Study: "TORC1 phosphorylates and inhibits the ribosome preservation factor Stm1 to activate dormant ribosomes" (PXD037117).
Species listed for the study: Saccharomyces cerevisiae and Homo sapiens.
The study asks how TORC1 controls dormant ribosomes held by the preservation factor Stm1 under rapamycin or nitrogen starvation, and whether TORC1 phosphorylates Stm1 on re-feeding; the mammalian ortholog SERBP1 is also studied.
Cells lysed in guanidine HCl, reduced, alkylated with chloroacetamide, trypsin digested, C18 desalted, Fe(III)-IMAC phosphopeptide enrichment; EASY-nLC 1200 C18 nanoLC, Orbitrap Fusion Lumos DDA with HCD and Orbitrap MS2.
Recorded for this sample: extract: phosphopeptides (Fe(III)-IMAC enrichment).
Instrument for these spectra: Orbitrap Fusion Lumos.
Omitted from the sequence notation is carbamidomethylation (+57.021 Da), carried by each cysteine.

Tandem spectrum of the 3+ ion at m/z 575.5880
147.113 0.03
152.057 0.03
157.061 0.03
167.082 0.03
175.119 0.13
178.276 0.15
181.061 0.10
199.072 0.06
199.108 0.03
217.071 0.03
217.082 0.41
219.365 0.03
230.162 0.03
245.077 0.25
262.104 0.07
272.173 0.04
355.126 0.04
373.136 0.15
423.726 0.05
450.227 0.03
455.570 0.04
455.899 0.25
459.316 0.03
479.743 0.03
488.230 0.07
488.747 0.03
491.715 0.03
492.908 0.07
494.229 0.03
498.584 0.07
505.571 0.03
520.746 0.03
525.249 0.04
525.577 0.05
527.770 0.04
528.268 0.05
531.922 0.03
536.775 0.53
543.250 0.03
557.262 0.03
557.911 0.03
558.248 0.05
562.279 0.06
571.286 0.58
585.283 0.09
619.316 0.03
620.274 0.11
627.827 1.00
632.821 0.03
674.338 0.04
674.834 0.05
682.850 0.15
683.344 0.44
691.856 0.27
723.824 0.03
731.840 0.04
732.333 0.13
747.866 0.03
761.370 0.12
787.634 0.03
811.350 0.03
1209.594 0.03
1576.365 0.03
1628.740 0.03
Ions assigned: y1 +R = 175.119 | y3 +KR = 459.316 | y3 2+ = 230.162 | y6 2+ +EEE = 423.726 | y8 2+ +PE = 536.775 | y9 2+ +S[Phospho] = 620.274 | y11 3+ +QL = 494.229 | b2 +DE = 245.077 | b3 +Q = 373.136 | y8-H2O 2+ = 527.770 | y9-H3PO4 2+ = 571.286 | y10-H3PO4 2+ = 627.827 | y11-H3PO4 2+ = 691.856 | y11-H2O 2+ = 731.840 | y11-NH3 2+ = 732.333 | b3-H2O = 355.126 | a2 = 217.082 | y8-H2O 2+ M+1 = 528.268
Call: DEQLS[Phospho]PEEEEKRR (confidence 0.99)
Mods: phosphorylation on S5 | Molecular formula: C66H110N21O31P | Calculated mass: 1723.7414 Da | Error: +0.4 ppm | Bond coverage: 7 of 12 | Neutral mass: 1723.742 Da